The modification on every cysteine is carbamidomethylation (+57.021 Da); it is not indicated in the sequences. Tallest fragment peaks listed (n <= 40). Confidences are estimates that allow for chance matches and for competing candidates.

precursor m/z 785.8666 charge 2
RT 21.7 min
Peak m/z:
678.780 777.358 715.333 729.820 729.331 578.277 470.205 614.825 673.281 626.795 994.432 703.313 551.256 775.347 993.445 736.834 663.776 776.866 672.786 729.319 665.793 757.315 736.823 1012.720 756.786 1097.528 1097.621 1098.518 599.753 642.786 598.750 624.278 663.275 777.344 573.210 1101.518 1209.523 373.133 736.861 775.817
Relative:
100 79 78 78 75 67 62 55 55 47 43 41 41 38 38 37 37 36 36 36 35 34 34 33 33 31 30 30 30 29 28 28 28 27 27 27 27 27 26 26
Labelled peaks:
578.277  y5
715.333  y6
1101.518  y10
551.256  y10²⁺
672.786  y11²⁺
729.319  y12²⁺
470.205  b3
757.315  b6
993.445  b8
1209.523  b10
663.776  y11-H2O²⁺
776.866  prec-H2O²⁺
777.344  prec-NH3²⁺
First choice: LLY(ph)GTEVHTDTNK (confidence 99%)
Molecular formula: C65H104N17O26P | Calculated mass: 1569.7076 Da | Backbone bonds with an ion: 7 of 12 | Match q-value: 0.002 | Protein match: Chloride intracellular channel protein 1 (CLIC1, O00299) | Organism: Homo sapiens | Order taken from the database: G4-E6, T9-D10, T11-K13

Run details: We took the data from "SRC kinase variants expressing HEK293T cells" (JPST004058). Sample organism: Homo sapiens. The sample: strain: HEK293T; material: cell lysate; extract: TiO2 phosphopeptide enrichment. Peptides were produced with trypsin as the protease.